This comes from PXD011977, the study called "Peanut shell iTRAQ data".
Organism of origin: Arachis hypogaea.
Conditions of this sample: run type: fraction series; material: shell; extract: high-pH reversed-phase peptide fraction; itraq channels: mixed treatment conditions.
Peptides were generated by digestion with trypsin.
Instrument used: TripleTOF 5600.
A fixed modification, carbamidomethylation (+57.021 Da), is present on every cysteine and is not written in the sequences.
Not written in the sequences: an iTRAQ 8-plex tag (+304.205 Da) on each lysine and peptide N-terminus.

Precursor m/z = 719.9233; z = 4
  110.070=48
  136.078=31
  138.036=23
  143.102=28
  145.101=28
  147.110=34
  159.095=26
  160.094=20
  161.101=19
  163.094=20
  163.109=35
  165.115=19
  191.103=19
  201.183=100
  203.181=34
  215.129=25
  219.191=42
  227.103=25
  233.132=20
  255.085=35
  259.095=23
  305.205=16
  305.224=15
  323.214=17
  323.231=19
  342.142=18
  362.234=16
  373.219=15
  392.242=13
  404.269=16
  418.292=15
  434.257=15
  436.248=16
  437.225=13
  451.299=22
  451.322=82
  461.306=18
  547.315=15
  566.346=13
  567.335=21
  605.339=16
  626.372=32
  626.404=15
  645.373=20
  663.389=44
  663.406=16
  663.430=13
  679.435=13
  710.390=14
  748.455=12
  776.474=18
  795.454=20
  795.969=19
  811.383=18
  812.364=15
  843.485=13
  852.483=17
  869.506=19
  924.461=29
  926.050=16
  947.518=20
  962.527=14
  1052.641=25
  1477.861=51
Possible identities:
1. SKLDAQPELFIHIIPDK	99%
PTMs: only the fixed ones | Theoretical neutral mass: 2875.6939 Da | Precursor mass error: -10.4 ppm | Intensity explained: 27% | Observed mass: 2875.664 Da
Peaks accounted for:
451.322: y1
566.346: y2
663.406: y3
776.474: y4
392.242: b1
1052.641: b4
626.372: b6^2+
1477.861: b8
795.969: b9^2+
869.506: b10^2+
926.050: b11^2+
663.389: b12^3+
404.269: b2-NH3^2+
110.070: imm. H